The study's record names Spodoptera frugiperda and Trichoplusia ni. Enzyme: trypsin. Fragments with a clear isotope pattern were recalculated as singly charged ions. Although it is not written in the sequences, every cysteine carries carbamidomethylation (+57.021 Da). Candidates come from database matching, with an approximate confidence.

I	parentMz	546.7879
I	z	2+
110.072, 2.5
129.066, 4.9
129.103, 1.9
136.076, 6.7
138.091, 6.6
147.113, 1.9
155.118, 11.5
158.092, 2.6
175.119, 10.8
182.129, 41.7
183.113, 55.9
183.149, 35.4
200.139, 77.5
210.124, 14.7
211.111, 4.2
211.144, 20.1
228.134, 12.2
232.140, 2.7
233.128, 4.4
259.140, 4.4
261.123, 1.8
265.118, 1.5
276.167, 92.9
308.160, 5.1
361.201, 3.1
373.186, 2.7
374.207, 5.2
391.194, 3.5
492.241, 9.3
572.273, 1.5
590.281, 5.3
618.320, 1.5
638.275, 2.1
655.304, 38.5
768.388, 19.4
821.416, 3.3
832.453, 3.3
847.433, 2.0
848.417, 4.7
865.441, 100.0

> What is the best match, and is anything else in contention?
- QVPLYTDTR	high

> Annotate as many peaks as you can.
  175.119 y1+
  276.167 y2+
  391.194 y3+
  492.241 y4+
  655.304 y5+
  768.388 y6+
  865.441 y7+
  228.134 b2+
  158.092 y1-NH3+
  259.140 y2-NH3+
  373.186 y3-H2O+
  638.275 y5-NH3+
  847.433 y7-H2O+
  848.417 y7-NH3+
  210.124 b2-H2O+
  211.111 b2-NH3+
  308.160 b3-NH3+
  200.139 a2+
  183.149 int(PL-CO)
  211.144 int(PL)
  265.118 int(YT)
  374.207 int(PLY)
  590.281 int(PLYTD)
  136.076 Y immonium

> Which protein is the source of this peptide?
Alpha-(1,6)-fucosyltransferase isoform X1 (LOC118267390, A0A9R0DN98, Spodoptera frugiperda), residues 578 to 586 (other genes whose proteins hold it: 1).

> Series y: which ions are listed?
y1, y2, y3, y4, y5, y6 and y7.

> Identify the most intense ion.
m/z 865.441 represents y7+, namely the last 7 residues (PLYTDTR), charge 1+.

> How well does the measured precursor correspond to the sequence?
Expected m/z 546.7878; deviation +0.1 ppm.